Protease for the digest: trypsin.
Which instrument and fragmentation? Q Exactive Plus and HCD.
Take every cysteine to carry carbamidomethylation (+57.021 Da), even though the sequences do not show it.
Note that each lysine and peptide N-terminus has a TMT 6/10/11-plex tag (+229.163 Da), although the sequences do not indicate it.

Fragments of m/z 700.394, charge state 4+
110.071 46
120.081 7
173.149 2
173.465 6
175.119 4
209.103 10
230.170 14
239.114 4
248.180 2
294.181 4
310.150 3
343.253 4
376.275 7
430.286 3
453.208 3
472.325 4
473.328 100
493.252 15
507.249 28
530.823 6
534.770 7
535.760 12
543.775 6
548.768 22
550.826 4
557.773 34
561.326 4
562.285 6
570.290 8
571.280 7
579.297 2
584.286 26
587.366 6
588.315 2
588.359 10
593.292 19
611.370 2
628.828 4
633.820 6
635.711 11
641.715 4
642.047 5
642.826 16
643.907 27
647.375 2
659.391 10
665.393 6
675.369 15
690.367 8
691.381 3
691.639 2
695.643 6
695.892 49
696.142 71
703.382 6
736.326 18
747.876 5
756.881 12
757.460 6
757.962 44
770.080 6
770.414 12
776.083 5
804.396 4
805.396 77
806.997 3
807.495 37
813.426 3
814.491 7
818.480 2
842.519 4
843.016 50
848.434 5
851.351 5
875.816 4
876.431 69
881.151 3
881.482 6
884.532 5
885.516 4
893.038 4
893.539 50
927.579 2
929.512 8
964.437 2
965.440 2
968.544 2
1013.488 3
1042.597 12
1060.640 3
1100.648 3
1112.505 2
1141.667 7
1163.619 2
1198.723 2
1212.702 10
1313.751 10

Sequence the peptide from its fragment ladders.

The 4+ precursor ion, m/z 700.394, has neutral mass 2797.547 Da.

Starting from water plus a proton (19.018), the y series reads from the C-terminus:
y1 376.275: +357.257 = K(+229.16)
y2 473.328: +97.053 = P
y3 588.359: +115.031 = D
y4 703.382: +115.023 = D
y5 1060.640: +357.258 = K(+229.16)
Intact peptide (MH+) less the final y ion: 1737.91 = a stretch of undetermined residues

b series, read from the N-terminus, starting from a proton (1.007):
b1 343.253: +342.246 = L/I with the terminal +229.16
b2 430.286: +87.033 = S
b3 561.326: +131.040 = M
b4 690.367: +129.041 = E
b5 805.396: +115.029 = D
b6 876.431: +71.035 = A
b7 1013.488: +137.057 = H

Given the precursor mass, the b ion at 1013.488 and the y ion at 1060.640 break bonds that are 725.43 apart: a stretch of undetermined residues

So far the sequence reads LSMEDAH<gap 725.43>KDDPK, with masses in place of the unread parts. Read L as L or I.

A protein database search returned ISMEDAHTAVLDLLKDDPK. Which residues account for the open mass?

- TAVLDLL: calculated 725.432, observed 725.43
Calculated mass 2797.550 Da; observed 2797.547 Da.

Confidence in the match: 99%
Ion assignments:
m/z 473.328: y2
m/z 805.396: b5
m/z 696.142: parent-NH3⁴⁺
m/z 876.431: b6
m/z 843.016: y11²⁺
m/z 893.539: y12²⁺
m/z 695.892: parent-H2O⁴⁺
m/z 110.071: immonium H
m/z 757.962: y9²⁺
m/z 807.495: y10²⁺
m/z 557.773: b8²⁺
m/z 507.249: b7²⁺
m/z 643.907: y7²⁺
m/z 584.286: b9-H2O²⁺
m/z 548.768: b8-H2O²⁺
m/z 593.292: b9²⁺
m/z 642.826: b10²⁺
m/z 230.170: tag ion
m/z 756.881: b12²⁺
m/z 588.359: y3
m/z 209.103: int. AH
m/z 690.367: b4
m/z 376.275: y1
m/z 530.823: y5²⁺
m/z 587.366: y6²⁺
m/z 665.393: y14³⁺
m/z 703.382: y4
m/z 633.820: b10-H2O²⁺
m/z 776.083: b17³⁺
m/z 642.047: y13³⁺ iso1
m/z 747.876: b12-H2O²⁺
m/z 884.532: y12-H2O²⁺
m/z 848.434: a6
m/z 343.253: b1
m/z 561.326: b3
m/z 239.114: int. HT
m/z 641.715: y13³⁺
m/z 310.150: int. AHT
m/z 813.426: b13²⁺
m/z 1013.488: b7
m/z 1060.640: y5
m/z 430.286: b2
m/z 1163.619: b17²⁺
m/z 588.315: int. KDD
Another precursor seems to contribute: QGM(ox)LPLTFIDPADYDR (3+, m/z 699.69): y1 175.119, y3 453.208, b3 562.285, b4 675.369, y6 736.326, y7 851.351, y8 964.437